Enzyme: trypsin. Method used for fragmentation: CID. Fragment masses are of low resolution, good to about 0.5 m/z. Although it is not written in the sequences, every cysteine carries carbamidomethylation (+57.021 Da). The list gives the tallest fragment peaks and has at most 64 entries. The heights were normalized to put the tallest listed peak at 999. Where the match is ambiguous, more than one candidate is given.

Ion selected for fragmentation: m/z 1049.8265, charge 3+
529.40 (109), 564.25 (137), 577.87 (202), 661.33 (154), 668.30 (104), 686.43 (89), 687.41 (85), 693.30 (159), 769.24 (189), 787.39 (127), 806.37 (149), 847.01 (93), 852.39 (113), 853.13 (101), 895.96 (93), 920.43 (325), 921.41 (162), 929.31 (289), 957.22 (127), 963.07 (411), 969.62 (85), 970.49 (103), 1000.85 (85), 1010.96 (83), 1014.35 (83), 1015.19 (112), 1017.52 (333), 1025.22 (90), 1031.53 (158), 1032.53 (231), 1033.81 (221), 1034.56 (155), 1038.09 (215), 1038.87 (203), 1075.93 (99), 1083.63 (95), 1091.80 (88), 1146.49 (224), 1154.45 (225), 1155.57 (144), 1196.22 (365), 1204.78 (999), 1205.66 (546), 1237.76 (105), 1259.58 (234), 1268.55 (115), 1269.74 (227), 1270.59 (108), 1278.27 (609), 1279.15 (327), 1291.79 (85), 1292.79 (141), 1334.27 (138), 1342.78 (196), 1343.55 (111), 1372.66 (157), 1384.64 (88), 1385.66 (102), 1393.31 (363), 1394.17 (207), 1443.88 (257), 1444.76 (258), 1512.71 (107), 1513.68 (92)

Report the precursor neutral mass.
Mass (neutral) 3146.458 Da, computed as (m/z − 1.00728) × 3.

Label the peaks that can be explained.
- 529.40: y8(2+)
- 564.25: y4
- 577.87: y9(2+)
- 693.30: y5
- 806.37: y6
- 920.43: y7
- 921.41: y7 13C
- 929.31: y23(3+)
- 963.07: y24(3+)
- 1091.80: y18(2+)
- 1154.45: y9
- 1155.57: y9 13C
- 1204.78: y20(2+)
- 1268.55: y10
- 1278.27: y21(2+)
- 1292.79: b22(2+)
- 1342.78: y22(2+)
- 1393.31: y23(2+)
- 1443.88: y24(2+)
- 1512.71: y12
- 1513.68: y12 13C

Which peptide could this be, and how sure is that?
NFTTEFPEDKIELAEDNPHNLEFNQR (confident, 99%)

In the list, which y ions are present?
y4, y5, y6, y7, y8, y9, y10, y12, y18, y20, y21, y22, y23 and y24.

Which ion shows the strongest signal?
Peak m/z 1204.78 -> y20(2+): the last 20 residues (PEDKIELAEDNPHNLEFNQR), charge 2+.

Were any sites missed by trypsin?
1 in total, after K10.

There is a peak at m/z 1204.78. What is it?
The ion observed at m/z 1204.78 is y20(2+). It represents the last 20 residues (PEDKIELAEDNPHNLEFNQR), charge 2+.